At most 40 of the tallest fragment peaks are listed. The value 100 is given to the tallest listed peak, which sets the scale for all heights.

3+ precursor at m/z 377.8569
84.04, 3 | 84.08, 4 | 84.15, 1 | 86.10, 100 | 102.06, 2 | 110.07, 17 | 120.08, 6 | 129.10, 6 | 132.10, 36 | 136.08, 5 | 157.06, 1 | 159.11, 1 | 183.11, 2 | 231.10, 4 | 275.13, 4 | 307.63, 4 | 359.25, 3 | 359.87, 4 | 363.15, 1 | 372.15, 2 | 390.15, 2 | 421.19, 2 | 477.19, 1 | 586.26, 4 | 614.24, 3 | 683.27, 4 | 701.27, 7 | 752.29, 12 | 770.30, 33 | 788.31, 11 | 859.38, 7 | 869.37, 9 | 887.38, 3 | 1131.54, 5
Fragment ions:
| m/z | ion |
|---|---|
| 132.10 | y1 +L |
| 275.13 | b2 +HH |
| 390.15 | b3 +D |
| 477.19 | b4 +S |
| 614.24 | b5 +H |
| 307.63 | b5^2+ |
| 701.27 | b6 +S |
| 788.31 | b7 +S |
| 887.38 | b8 +V |
| 372.15 | b3-18 |
| 683.27 | b6-18 |
| 770.30 | b7-18 |
| 869.37 | b8-18 |
| 859.38 | a8 |
| 86.10 | imm(L/I) |
| 110.07 | imm(H) |
Suggested sequence: HHDSHSSVIL
P(correct): 99%
Close rivals: -
PTMs: none
Formula: C48H74N16O16
Mass error: +1.8 ppm
Share of listed intensity explained: 79%
Bond coverage: 8 of 9
Protein's organism: Homo sapiens
Observed mass: 1130.549 Da

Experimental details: Sample species: Homo sapiens. The sample: extract: MHC class I immunoprecipitated peptides. These are peptides measured without any protease digest. Data were collected on orbitrap.